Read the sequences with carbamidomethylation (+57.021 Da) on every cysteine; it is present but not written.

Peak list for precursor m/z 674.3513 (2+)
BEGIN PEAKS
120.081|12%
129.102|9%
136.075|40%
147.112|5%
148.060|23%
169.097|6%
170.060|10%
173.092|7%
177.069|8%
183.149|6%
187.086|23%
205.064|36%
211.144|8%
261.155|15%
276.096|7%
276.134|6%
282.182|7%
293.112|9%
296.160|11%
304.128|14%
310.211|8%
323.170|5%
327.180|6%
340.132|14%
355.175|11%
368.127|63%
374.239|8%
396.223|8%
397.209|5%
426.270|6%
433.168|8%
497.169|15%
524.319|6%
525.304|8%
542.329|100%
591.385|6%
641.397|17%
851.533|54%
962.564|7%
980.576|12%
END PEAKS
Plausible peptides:
1) M[+15.9949]GYEPIVPALNK (0.99)
Mods: oxidation on M1; Molecular formula: C61H98N14O18S; Matched intensity: 79%; Backbone bonds with an ion: 8 of 11; Neutral mass: 1346.688 Da
Peaks accounted for: 129.10 -> y1-H2O, 136.08 -> imm Y, 147.11 -> y1, 169.10 -> int. PA, 177.07 -> a2, 183.15 -> int. PI-CO, 205.06 -> b2, 211.14 -> int. PI, 261.16 -> y2, 282.18 -> int. PAL, 293.11 -> int. YE, 304.13 -> b3-CH4SO, 310.21 -> int. PIV, 340.13 -> a3, 368.13 -> b3, 374.24 -> y3, 396.22 -> int. PALN, 426.27 -> y8++, 433.17 -> b4-CH4SO, 497.17 -> b4, 525.30 -> y5-NH3, 542.33 -> y5, 591.39 -> int. PIVPAL, 641.40 -> y6, 851.53 -> y8, 962.56 -> y9-H2O, 980.58 -> y9

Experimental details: The analysed material came from Segatella baroniae B14. Recorded for this sample: strain: B14; material: cells; medium: M2-B. The enzyme used for digestion was trypsin. These are HCD spectra acquired on Q Exactive HF.